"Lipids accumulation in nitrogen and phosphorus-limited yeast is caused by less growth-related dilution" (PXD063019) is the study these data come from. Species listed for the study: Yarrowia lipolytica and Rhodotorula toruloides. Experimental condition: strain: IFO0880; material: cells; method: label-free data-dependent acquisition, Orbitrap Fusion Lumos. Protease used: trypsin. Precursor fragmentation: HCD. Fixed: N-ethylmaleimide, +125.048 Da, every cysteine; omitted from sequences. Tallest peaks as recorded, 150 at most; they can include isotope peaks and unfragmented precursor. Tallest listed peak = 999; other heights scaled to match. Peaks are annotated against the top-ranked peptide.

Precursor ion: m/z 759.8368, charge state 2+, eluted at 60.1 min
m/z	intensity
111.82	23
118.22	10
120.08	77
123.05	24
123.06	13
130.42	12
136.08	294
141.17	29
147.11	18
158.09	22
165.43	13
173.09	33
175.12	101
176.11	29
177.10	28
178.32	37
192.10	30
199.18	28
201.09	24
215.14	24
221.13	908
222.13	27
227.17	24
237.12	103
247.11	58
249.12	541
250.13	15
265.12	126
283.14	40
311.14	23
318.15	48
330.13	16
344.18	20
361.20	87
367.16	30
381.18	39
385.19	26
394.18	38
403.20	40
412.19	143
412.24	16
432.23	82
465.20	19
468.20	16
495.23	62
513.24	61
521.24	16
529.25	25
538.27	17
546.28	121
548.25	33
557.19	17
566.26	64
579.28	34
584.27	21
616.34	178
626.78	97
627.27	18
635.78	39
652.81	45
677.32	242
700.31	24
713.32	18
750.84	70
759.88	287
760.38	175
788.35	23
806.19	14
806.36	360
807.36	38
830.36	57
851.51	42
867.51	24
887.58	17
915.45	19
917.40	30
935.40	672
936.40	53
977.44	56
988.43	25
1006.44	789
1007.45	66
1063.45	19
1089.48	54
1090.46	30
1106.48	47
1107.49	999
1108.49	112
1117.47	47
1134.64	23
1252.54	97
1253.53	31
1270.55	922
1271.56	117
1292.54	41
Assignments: 175.12 y1 +R; 361.20 y2 +W; 432.23 y3 +A; 546.28 y4 +N; 677.32 y5 +M; 806.36 y6 +E; 935.40 y7 +E; 468.20 y7++; 1006.44 y8 +A; 1107.49 y9 +T; 1270.55 y10 +Y; 635.78 y10++; 249.12 b2 +TF; 412.19 b3 +Y; 513.24 b4 +T; 584.27 b5 +A; 713.32 b6 +E; 158.09 y1-NH3; 344.18 y2-NH3; 529.25 y4-NH3; 788.35 y6-H2O; 917.40 y7-H2O; 988.43 y8-H2O; 1089.48 y9-H2O; 1090.46 y9-NH3; 1252.54 y10-H2O; 626.78 y10-H2O++; 700.31 y11-H2O++; 394.18 b3-H2O; 495.23 b4-H2O; 566.26 b5-H2O; 221.13 a2; 750.84 precursor-H2O++; 173.09 internal-TA; 201.09 internal-AE; 237.12 internal-YT-CO; 247.11 internal-YT-H2O; 265.12 internal-YT; 283.14 internal-FY-CO; 311.14 internal-FY; 465.20 internal-YTAE; 120.08 imm F; 136.08 imm Y; 222.13 a2 13C; 250.13 b2 13C; 627.27 y10-H2O++ 13C; 807.36 y6 13C; 936.40 y7 13C; 1007.45 y8 13C; 1108.49 y9 13C; 1253.53 y10-H2O 13C; 1271.56 y10 13C
Matches:
#1 TFYTAEEMNAWR 0.99
Chemical formula: C68H95N17O21S
Theoretical neutral mass: 1517.6609 Da
Precursor mass error: -1.2 ppm
Bond coverage: 10 of 11
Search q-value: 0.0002